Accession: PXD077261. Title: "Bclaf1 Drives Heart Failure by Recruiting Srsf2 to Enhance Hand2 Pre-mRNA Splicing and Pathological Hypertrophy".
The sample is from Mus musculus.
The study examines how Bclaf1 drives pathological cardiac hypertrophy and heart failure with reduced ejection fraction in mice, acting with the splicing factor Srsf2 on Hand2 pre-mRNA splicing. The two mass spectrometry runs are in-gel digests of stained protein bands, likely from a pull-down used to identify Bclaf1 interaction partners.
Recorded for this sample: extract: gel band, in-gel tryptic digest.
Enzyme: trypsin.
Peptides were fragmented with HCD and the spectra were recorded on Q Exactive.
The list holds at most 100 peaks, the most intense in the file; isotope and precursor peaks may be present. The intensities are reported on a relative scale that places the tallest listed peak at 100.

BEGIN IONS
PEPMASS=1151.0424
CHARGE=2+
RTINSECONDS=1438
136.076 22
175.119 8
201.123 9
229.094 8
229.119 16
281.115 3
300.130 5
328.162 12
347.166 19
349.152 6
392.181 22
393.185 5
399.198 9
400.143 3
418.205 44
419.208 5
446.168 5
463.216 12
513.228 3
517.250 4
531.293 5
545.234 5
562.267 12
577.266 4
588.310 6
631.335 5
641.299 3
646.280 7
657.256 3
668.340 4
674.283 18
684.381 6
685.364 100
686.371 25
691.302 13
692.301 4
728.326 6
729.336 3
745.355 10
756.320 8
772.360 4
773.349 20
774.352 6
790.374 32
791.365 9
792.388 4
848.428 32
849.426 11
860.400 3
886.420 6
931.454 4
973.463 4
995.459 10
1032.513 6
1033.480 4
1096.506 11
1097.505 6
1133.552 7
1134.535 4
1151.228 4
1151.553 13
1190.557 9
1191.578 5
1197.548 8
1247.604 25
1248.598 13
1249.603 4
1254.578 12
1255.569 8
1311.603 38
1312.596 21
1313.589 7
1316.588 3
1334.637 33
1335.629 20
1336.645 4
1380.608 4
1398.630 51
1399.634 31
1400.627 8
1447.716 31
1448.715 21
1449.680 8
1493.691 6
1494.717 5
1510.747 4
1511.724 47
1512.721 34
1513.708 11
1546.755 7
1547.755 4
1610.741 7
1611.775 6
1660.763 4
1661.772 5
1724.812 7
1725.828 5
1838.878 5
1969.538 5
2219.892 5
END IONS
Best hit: DLYANNVLSGGTTM(ox)YPGIAD(cam)R
How sure: very likely, 90%
Modified residues: oxidation on M14 and carbamidomethylation on D20
Molecular formula: C98H153N27O35S
Monoisotopic mass: 2300.0743 Da
Bonds covered: 19 of 20
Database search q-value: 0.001
Neutral mass: 2300.070 Da
Fragment assignments:
m/z 175.119: y1
m/z 347.166: y2
m/z 418.205: y3
m/z 531.293: y4
m/z 588.310: y5
m/z 685.364: y6
m/z 848.428: y7
m/z 995.459: y8
m/z 1096.506: y9
m/z 1197.548: y10
m/z 1254.578: y11
m/z 1311.603: y12
m/z 1398.630: y13
m/z 1511.724: y14
m/z 1724.812: y16
m/z 1838.878: y17
m/z 229.119: b2
m/z 392.181: b3
m/z 463.216: b4
m/z 577.266: b5
m/z 691.302: b6
m/z 790.374: b7
m/z 668.340: y6-NH3
m/z 1032.513: y9-CH4SO
m/z 1133.552: y10-CH4SO
m/z 1247.604: y12-CH4SO
m/z 1334.637: y13-CH4SO
m/z 1380.608: y13-H2O
m/z 1447.716: y14-CH4SO
m/z 1493.691: y14-H2O
m/z 674.283: b6-NH3
m/z 772.360: b7-H2O
m/z 773.349: b7-NH3
m/z 886.420: b8-NH3
m/z 973.463: b9-NH3
m/z 201.123: a2
m/z 229.094: internal NN
m/z 300.130: internal ANN
m/z 328.162: internal NNV
m/z 349.152: internal YAN
m/z 399.198: internal ANNV
m/z 136.076: Imm-Y
m/z 393.185: b3 iso1
m/z 419.208: y3 iso1
m/z 686.371: y6 iso1
m/z 692.301: b6 iso1
m/z 774.352: b7-NH3 iso1
m/z 849.426: y7 iso1
m/z 1097.505: y9 iso1
m/z 1248.598: y12-CH4SO iso1
m/z 1249.603: y12-CH4SO iso2
m/z 1312.596: y12 iso1
m/z 1313.589: y12 iso2
m/z 1335.629: y13-CH4SO iso1
m/z 1399.634: y13 iso1
m/z 1400.627: y13 iso2
m/z 1448.715: y14-CH4SO iso1
m/z 1512.721: y14 iso1
m/z 1725.828: y16 iso1